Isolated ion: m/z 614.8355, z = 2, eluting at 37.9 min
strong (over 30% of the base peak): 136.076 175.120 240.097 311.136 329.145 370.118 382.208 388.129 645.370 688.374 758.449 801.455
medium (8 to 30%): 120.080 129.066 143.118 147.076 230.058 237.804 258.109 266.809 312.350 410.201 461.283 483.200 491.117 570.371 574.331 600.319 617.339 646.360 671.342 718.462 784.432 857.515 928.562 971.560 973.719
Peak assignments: {"175.120": "y1", "617.339": "y5", "688.374": "y6", "801.455": "y7", "971.560": "y9", "258.109": "b2", "329.145": "b3", "600.319": "y5-NH3", "671.342": "y6-NH3", "784.432": "y7-NH3", "240.097": "b2-H2O", "311.136": "b3-H2O", "410.201": "b4-H2O"}
Assignment: EQAVIAEAAK(+43.01)R
Confidence in the match: likely, 80%
Precursor neutral mass: 1227.656 Da

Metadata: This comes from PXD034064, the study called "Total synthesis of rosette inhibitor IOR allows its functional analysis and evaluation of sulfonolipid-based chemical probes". Digestion enzyme: trypsin.